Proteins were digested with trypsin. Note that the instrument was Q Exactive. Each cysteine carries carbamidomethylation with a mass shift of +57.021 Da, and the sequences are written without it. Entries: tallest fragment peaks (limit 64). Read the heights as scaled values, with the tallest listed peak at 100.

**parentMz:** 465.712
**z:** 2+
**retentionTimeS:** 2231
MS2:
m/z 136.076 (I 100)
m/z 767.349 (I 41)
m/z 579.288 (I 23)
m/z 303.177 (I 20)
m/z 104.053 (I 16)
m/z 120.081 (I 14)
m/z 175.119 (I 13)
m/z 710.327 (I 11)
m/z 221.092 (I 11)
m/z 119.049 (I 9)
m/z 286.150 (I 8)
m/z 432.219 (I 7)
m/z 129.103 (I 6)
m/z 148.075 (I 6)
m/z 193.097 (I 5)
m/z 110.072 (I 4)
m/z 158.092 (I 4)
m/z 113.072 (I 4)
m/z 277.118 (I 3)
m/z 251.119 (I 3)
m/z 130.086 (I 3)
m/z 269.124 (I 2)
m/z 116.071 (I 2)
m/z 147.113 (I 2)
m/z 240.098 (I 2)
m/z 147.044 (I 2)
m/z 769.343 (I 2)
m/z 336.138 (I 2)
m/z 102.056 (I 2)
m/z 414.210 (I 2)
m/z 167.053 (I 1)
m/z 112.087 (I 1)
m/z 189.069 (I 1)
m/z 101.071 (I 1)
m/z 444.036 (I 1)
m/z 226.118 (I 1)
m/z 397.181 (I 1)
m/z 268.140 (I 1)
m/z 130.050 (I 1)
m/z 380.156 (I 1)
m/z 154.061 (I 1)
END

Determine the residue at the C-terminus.
Arginine, R.

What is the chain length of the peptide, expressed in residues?
A total of 7 residues.

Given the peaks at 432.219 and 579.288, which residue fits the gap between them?
Spacing 147.069 -> phenylalanine (F), residue mass 147.068.

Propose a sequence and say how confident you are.
1. YGMFEQR: 99%

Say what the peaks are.
136.076 → imm Y
767.349 → y6
579.288 → y4
303.177 → y2
104.053 → imm M
120.081 → imm F
175.119 → y1
710.327 → y5
221.092 → b2
286.150 → y2-NH3
432.219 → y3
193.097 → a2
158.092 → y1-NH3
277.118 → int(FE)
336.138 → int(GMF)
102.056 → imm E
414.210 → y3-H2O
112.087 → imm R-NH3
189.069 → int(GM)
101.071 → imm Q

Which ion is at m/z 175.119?
The m/z 175.119 peak is y1, meaning the last residue (R), charge 1+.